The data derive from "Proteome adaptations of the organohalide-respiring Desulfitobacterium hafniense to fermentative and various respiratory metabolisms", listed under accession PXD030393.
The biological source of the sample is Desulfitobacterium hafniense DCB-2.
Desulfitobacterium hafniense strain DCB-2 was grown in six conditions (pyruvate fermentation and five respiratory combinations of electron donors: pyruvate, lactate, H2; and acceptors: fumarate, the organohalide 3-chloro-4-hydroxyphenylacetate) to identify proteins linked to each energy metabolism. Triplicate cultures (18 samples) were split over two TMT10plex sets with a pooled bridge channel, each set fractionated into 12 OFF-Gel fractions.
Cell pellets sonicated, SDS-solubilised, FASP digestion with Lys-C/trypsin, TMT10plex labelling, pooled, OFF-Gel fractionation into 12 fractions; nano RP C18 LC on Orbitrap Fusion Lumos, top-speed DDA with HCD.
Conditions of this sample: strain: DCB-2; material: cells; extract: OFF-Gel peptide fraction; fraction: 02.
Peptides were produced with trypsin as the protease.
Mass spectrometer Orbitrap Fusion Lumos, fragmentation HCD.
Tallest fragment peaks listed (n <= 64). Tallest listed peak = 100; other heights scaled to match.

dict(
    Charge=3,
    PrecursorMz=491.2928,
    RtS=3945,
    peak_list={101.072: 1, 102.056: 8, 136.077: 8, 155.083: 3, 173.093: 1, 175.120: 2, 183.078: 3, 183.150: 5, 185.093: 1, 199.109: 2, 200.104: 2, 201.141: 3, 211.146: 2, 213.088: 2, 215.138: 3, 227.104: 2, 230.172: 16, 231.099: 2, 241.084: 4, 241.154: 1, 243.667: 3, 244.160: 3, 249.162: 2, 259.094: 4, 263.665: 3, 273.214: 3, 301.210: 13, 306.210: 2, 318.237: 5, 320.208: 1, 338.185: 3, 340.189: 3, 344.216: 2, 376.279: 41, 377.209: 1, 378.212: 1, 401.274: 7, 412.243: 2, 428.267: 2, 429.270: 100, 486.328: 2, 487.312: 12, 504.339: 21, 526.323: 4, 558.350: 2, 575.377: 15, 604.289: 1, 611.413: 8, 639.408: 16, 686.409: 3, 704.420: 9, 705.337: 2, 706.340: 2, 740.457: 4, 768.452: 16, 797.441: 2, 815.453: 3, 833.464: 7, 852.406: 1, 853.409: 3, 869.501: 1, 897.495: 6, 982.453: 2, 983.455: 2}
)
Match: [TMT6plex]-AQPLEEAQK[TMT6plex] [99%]
Mods: a TMT 6/10/11-plex tag on the N-terminus and a TMT 6/10/11-plex tag on K9 | Molecular formula: C59[13C]8H112N14[15N]2O20 | Theoretical neutral mass: 1470.8448 Da | Precursor error: +8.0 ppm | Share of listed intensity explained: 83% | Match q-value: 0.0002 | From protein: RNA binding S1 domain protein (Dhaf_1388, B8G2C6) | Residues: 134-142 | Species: Desulfitobacterium hafniense
Assigned peaks:
376.279,y1
504.339,y2
575.377,y3
704.420,y4
833.464,y5
301.210,b1
429.270,b2
526.323,b3
639.408,b4
768.452,b5
897.495,b6
486.328,y2-H2O
487.312,y2-NH3
244.160,y2-NH3++
558.350,y3-NH3
686.409,y4-H2O
815.453,y5-H2O
412.243,b2-NH3
273.214,a1
401.274,a2
611.413,a4
740.457,a5
869.501,a6
183.150,int(PL-CO)
200.104,int(AQ)
211.146,int(PL)
231.099,int(EE-CO)
241.084,int(EE-H2O)
259.094,int(EE)
340.189,int(PLE)
101.072,Imm-Q
102.056,Imm-E
230.172,cleaved tag